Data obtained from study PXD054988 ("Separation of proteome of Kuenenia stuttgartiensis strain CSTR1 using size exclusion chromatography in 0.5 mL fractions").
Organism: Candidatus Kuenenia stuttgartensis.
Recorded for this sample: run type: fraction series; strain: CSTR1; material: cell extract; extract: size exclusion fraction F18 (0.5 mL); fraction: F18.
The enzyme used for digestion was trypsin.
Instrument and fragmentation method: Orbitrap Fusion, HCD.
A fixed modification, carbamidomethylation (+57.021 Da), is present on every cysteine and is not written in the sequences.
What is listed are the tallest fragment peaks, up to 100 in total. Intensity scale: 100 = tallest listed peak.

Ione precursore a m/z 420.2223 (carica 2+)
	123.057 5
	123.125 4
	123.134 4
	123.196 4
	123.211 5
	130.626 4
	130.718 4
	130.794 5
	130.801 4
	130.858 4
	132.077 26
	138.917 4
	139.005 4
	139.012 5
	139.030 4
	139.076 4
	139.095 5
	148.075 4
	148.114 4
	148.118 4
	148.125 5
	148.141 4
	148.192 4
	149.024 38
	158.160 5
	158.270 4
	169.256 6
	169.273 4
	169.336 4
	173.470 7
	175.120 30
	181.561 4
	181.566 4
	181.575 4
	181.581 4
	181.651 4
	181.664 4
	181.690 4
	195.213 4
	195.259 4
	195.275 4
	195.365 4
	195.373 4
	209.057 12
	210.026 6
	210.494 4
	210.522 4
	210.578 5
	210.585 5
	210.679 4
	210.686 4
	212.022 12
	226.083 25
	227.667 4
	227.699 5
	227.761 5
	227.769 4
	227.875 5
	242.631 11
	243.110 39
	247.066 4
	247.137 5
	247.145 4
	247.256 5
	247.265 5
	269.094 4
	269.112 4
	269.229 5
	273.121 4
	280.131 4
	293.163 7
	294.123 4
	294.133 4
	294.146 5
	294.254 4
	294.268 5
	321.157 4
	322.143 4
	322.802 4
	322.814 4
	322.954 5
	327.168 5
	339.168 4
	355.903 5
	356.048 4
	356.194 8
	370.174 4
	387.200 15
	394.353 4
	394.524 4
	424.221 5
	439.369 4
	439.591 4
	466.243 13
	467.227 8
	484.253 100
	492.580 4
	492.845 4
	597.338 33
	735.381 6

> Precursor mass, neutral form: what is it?
838.430 Da [(m/z − 1.00728) × 2].

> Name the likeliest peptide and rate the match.
1. NQLPPDR, probability 0.95

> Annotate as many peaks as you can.
y1 175.120, b2-NH3 226.083, y4++ 242.631, b2 243.110, y2-NH3 273.121, b3-NH3 339.168, b3 356.194, y3-NH3 370.174, y3 387.200, y4-H2O 466.243, y4-NH3 467.227, y4 484.253, y5 597.338